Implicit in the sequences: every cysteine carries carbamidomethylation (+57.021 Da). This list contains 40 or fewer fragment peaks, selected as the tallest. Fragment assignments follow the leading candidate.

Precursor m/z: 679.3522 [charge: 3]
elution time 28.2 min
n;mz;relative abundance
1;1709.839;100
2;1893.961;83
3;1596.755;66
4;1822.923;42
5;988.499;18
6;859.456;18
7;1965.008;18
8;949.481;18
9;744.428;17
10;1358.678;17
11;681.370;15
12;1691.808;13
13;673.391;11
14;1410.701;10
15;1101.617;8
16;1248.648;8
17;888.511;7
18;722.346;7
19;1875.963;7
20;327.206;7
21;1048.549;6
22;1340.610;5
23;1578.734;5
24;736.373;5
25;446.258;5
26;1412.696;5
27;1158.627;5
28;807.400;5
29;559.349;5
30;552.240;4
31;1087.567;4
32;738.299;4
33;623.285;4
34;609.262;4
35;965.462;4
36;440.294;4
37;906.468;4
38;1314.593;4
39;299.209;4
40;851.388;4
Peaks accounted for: 446.258 = y4 | 559.349 = y5 +L | 673.391 = y6 +N | 744.428 = y7 +A | 859.456 = y8 +D | 988.499 = y9 +E | 1087.567 = y10 +V | 1410.701 = y13 +HN(+0.98)A | 1596.755 = y15 +GE | 1709.839 = y16 +L | 1822.923 = y17 +I | 1893.961 = y18 +A | 1965.008 = y19 +A | 327.206 = b4 | 440.294 = b5 +L | 949.481 = b10 | 1048.549 = b11 +V | 1578.734 = y15-H2O | 1875.963 = y18-H2O | 299.209 = a4
First choice: AAAILGEHN(+0.98)AVEDANLDLAK [strong]
Formula: C87H142N24O32
Theoretical neutral mass: 2035.0222 Da
Bond coverage: 13 of 19
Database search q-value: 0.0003
Order taken from the database: G6-E7, H8-A10, D17-K20

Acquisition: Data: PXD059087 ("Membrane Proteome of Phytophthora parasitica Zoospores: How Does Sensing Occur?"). The sample was sourced from Phytophthora nicotianae. Recorded for this sample: material: zoospore flagella membrane fraction; time: zoospore stage; medium: V8 liquid medium, then 2% water agar for 7 days, zoospores released in water; extract: membrane-enriched (Mem-PER), SDS-PAGE gel band in-gel tryptic digest. Proteolytic enzyme: trypsin. The instrument in this experiment was timsTOF Pro.